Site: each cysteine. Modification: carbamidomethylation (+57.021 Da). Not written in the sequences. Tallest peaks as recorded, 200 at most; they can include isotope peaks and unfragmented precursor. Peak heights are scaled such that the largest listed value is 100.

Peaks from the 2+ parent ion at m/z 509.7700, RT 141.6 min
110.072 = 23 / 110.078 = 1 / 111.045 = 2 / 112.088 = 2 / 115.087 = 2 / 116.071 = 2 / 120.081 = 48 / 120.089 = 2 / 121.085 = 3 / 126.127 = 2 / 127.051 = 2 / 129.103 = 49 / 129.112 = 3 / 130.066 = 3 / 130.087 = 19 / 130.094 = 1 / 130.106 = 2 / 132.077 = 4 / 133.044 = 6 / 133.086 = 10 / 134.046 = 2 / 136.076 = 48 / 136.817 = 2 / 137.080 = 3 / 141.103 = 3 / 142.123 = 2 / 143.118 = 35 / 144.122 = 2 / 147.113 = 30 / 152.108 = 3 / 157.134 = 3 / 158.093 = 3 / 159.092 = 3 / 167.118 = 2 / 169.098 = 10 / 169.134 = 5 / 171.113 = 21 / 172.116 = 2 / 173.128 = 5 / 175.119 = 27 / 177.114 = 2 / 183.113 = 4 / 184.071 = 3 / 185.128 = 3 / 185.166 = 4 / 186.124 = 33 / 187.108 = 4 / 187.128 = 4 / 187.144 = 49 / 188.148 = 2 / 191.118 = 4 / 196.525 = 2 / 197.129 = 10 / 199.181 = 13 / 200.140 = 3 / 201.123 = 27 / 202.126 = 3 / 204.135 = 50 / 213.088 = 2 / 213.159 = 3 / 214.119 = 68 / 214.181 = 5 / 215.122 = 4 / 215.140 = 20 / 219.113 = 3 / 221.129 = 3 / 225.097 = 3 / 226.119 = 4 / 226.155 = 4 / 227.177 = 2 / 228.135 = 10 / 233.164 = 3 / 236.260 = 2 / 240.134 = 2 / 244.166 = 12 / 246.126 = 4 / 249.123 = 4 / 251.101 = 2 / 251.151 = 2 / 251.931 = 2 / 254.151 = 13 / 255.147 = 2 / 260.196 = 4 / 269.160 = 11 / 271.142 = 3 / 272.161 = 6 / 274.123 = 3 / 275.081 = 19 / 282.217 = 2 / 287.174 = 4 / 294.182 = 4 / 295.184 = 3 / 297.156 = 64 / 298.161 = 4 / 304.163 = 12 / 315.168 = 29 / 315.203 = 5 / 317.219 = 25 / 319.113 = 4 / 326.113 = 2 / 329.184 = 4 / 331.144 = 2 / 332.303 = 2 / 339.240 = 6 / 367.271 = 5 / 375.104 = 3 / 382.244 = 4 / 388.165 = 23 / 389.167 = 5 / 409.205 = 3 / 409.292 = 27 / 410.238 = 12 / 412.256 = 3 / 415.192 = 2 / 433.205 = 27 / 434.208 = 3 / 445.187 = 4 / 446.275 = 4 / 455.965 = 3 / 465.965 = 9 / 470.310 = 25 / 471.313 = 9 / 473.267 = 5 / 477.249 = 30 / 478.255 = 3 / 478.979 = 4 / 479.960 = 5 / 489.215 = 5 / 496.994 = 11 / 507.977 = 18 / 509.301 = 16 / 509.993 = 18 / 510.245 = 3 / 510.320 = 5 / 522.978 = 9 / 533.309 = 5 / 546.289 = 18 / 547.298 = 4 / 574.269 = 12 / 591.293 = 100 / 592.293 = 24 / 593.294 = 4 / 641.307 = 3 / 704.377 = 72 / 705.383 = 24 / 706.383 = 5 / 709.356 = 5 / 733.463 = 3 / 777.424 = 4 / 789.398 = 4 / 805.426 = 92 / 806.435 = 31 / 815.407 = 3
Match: (carb)-GLTLNCLGK (prob. 99%)
Modifications: carbamylation on the N-terminus
Chemical formula: C42H75N13O14S
Calculated monoisotopic mass: 1017.5277 Da
Precursor error: -2.2 ppm
Matched intensity: 60%
Bonds covered: 7 of 8
Observed mass: 1017.525 Da
Residues whose order the peaks leave open: G1-L2
Fragment ions: 129.103: y1-H2O+, 130.087: y1-NH3+, 133.044: imm. C(cam), 134.046: imm. C(cam) M+1, 143.118: int(LG-CO), 144.122: int(LG-CO) M+1, 147.113: y1+, 171.113: int(LG), 172.116: int(LG) M+1, 186.124: a2+, 187.108: y2-NH3+, 187.128: a2+ M+1, 187.144: int(LT-CO), 188.148: int(LT-CO) M+1, 197.129: int(LT-H2O), 200.140: int(LN-CO), 204.135: y2+, 214.119: b2+, 215.122: b2+ M+1, 215.140: int(LT), 228.135: int(LN), 246.126: int(CL-CO), 274.123: int(CL), 275.081: int(NC), 287.174: a3+, 297.156: b3-H2O+, 298.161: b3-H2O+ M+1, 315.168: b3+, 317.219: y3+, 329.184: int(TLN), 331.144: int(CLG), 388.165: int(LNC), 389.167: int(LNC) M+1, 410.238: b4-H2O+, 445.187: int(NCLG), 477.249: y4+, 478.255: y4+ M+1, 489.215: int(TLNC), 574.269: y5-NH3+, 591.293: y5+, 592.293: y5+ M+1, 593.294: y5+ M+2, 704.377: y6+, 705.383: y6+ M+1, 706.383: y6+ M+2, 805.426: y7+, 806.435: y7+ M+1, 815.407: b7+

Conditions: Sample origin: Homo sapiens. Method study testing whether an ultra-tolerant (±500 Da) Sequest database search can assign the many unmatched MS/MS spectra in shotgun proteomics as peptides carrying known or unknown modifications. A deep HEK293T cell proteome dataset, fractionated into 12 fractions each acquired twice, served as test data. Cleavage enzyme: trypsin. These are HCD spectra.